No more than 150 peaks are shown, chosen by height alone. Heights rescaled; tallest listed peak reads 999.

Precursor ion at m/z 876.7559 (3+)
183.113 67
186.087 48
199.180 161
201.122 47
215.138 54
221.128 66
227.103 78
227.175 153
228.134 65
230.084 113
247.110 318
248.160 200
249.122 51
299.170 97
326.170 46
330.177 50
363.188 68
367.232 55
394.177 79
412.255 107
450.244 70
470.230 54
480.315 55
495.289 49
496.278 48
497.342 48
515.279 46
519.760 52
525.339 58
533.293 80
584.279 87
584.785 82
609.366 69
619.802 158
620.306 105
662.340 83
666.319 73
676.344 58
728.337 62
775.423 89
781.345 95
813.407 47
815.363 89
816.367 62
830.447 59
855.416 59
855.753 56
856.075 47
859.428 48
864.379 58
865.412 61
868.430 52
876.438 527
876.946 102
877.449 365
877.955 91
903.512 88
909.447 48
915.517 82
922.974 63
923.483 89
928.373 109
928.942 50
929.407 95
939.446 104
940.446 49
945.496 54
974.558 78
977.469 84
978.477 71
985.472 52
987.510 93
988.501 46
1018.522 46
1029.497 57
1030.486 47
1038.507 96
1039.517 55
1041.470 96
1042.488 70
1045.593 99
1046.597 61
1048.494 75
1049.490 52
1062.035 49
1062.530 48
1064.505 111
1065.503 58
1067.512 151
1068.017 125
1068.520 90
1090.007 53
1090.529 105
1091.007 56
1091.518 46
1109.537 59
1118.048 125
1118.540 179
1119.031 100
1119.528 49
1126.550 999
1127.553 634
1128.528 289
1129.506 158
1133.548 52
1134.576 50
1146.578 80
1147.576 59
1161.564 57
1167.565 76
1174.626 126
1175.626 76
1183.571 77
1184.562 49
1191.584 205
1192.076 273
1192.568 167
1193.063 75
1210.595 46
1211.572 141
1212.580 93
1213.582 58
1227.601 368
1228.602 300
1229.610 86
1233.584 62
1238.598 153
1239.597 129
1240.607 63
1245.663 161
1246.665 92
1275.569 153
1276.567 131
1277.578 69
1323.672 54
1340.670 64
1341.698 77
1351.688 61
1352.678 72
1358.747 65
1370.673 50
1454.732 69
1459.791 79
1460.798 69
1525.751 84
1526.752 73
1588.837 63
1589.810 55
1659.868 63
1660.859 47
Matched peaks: 183.11 -> b2-CH4SO, 247.11 -> b2, 248.16 -> y2, 363.19 -> y3, 394.18 -> b3, 515.28 -> y5-H2O, 533.29 -> y5, 662.34 -> y6, 775.42 -> y7, 830.45 -> y16^2, 855.42 -> precursor-CH4SO^3, 855.75 -> precursor-CH4SO^3 M+1, 903.51 -> y8, 922.97 -> y18^2, 923.48 -> y18^2 M+1, 974.56 -> y9, 987.51 -> y19^2, 1045.59 -> y10, 1046.60 -> y10 M+1, 1048.49 -> b19^2, 1067.51 -> y20^2, 1068.02 -> y20^2 M+1, 1068.52 -> y20^2 M+2, 1109.54 -> y21-NH3^2, 1118.05 -> y21^2, 1118.54 -> y21^2 M+1, 1133.55 -> b21^2, 1174.63 -> y11, 1175.63 -> y11 M+1, 1191.58 -> y22^2, 1192.08 -> y22^2 M+1, 1192.57 -> y22^2 M+2, 1193.06 -> y22^2 M+3, 1245.66 -> y12, 1246.67 -> y12 M+1, 1341.70 -> y13-NH3, 1358.75 -> y13, 1459.79 -> y14, 1460.80 -> y14 M+1, 1588.84 -> y15, 1659.87 -> y16, 1660.86 -> y16 M+1
Sequence: VM(+15.99)FTC(+57.02)ENAAETLAEAAKLEGIDTK
How sure: very strong
Not ruled out: n/a
PTMs: oxidation on M2 and carbamidomethylation on C5
Calculated monoisotopic mass: 2627.2459 Da
Mass error: +0.0 ppm
Backbone bonds with an ion: 19 of 23
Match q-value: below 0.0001
Source protein: Luciferin 4-monooxygenase (100678103, A0A7M7LKS2)
Position in protein: 133-156
Probably mixed in: LLANLTPTLSYDQFR, charge 2, m/z 876.47; its peaks: 227.18 -> b2, 412.26 -> b4, 450.24 -> y3, 525.34 -> b5, 728.34 -> y5, 815.36 -> y6, 1029.50 -> y8, 1126.55 -> y9, 1227.60 -> y10, 1454.73 -> y12

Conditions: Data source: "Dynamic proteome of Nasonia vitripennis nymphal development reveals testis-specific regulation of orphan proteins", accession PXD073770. The sample under study is from Nasonia vitripennis. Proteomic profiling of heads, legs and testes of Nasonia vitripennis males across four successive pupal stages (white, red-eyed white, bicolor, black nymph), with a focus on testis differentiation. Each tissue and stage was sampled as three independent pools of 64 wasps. Cleavage enzyme: trypsin. The data come from Q Exactive HF.